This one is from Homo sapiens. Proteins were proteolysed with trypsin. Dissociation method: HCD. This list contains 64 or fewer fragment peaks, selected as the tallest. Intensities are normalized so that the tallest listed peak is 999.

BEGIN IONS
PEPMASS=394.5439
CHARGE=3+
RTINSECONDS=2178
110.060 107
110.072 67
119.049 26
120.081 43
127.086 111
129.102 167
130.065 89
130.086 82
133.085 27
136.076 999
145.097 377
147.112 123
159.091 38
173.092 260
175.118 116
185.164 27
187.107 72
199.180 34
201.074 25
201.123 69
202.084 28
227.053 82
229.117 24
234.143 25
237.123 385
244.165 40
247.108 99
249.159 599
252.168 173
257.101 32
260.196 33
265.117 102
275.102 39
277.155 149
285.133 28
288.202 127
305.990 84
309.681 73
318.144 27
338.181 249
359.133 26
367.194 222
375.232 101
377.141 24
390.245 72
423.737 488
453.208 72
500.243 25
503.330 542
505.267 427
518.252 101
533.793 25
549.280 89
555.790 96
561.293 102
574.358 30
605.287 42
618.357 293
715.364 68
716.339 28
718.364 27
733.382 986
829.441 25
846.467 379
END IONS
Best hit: ATYLDDLRSK [99%]
PTMs: none
Elemental formula: C51H84N14O18
Calculated monoisotopic mass: 1180.6088 Da
Species: Homo sapiens
Order taken from the database: none
Peak assignments: 147.11 y1, 234.14 y2, 390.25 y3, 503.33 y4, 252.17 y4^2, 618.36 y5, 309.68 y5^2, 733.38 y6, 367.19 y6^2, 846.47 y7, 423.74 y7^2, 505.27 y8^2, 555.79 y9^2, 173.09 b2, 518.25 b9^2, 129.10 y1-H2O, 130.09 y1-NH3, 715.36 y6-H2O, 829.44 y7-NH3, 318.14 b3-H2O, 145.10 a2, 201.12 int LD-CO, 229.12 int LD, 237.12 int TY-CO, 247.11 int TY-H2O, 249.16 int YL-CO, 265.12 int TY, 277.16 int YL, 500.24 int DDLR, 136.08 imm Y